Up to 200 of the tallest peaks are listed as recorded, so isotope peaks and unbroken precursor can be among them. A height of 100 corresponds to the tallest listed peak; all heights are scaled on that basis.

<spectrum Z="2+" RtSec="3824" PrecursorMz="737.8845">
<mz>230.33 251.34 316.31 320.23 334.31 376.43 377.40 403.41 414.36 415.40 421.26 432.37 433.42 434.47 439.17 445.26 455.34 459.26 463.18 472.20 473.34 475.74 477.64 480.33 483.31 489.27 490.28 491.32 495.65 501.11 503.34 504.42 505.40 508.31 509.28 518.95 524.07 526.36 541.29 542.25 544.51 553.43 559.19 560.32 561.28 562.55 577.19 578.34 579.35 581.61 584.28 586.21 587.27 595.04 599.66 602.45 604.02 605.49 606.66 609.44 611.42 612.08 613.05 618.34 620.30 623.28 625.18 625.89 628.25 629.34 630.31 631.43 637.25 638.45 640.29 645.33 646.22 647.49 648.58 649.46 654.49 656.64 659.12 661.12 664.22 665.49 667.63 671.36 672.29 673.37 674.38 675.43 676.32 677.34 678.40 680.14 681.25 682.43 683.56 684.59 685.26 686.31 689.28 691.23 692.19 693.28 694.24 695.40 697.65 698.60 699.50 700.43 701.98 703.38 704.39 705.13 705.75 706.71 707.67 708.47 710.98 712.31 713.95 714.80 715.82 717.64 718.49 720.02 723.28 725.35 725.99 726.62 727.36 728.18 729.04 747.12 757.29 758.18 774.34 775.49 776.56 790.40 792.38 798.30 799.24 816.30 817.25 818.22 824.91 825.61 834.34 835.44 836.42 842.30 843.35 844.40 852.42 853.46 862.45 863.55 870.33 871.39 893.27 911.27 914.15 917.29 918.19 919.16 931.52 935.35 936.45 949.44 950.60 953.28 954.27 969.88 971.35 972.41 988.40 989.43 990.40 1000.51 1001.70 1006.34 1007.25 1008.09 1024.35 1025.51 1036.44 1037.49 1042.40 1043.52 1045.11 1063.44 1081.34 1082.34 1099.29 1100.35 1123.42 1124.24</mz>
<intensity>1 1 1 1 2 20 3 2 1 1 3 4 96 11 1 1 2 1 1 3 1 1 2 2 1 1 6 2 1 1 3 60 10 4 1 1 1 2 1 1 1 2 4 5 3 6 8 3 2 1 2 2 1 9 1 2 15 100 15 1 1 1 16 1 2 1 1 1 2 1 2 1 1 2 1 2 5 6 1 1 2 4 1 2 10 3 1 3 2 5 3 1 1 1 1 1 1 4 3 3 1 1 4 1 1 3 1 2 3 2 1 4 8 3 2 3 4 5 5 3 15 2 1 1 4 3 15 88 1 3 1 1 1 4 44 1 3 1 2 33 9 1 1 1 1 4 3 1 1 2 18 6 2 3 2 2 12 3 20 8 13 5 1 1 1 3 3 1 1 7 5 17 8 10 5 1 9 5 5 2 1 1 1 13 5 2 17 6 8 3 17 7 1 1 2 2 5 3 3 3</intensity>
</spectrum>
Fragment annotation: 376.43 is y1 +K[+229.1629]; 433.42 is y2 +G; 504.42 is y3 +A; 605.49 is y4 +T; 718.49 is y5 +L; 775.49 is y6 +G; 862.45 is y7 +S; 949.44 is y8 +S; 1036.44 is y9 +S; 757.29 is b8; 870.33 is b9 +L; 971.35 is b10 +T; 1042.40 is b11 +A; 604.02 is y11-H2O^2+; 421.26 is b4-H2O; 508.31 is b5-H2O; 852.42 is b9-H2O; 953.28 is b10-H2O; 1024.35 is b11-H2O; 613.05 is y11^2+ or b6; 729.04 is parent-H2O^2+; 377.40 is y1 isotope; 434.47 is y2 isotope; 505.40 is y3 isotope; 509.28 is b5-H2O isotope; 606.66 is y4 isotope; 758.18 is b8 isotope; 776.56 is y6 isotope; 853.46 is b9-H2O isotope; 863.55 is y7 isotope; 871.39 is b9 isotope; 950.60 is y8 isotope; 954.27 is b10-H2O isotope; 972.41 is b10 isotope; 1025.51 is b11-H2O isotope; 1037.49 is y9 isotope; 1043.52 is b11 isotope
Top hit: YSTSSSSGLTAGK[+229.1629] (0.99)
Modifications: a TMT 6/10/11-plex tag on K13 | Formula: C59[13C]4H104N15[15N]O24 | Mass error: +2.1 ppm | Matched intensity: 56% | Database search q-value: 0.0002 | Protein match: MICOS complex subunit Mic60 (Immt, Q8CAQ8)

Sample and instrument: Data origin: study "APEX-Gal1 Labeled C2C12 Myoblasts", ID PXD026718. Organism(s): Mus musculus. Sample details: strain: C2C12; material: myoblast cells; treatment: APEX-galectin-1 proximity labeling; extract: streptavidin enrichment of biotinylated proteins. Protease: trypsin. Note that the data were acquired on Orbitrap Fusion with CID fragmentation. Fragment m/z values are accurate only to about 0.5.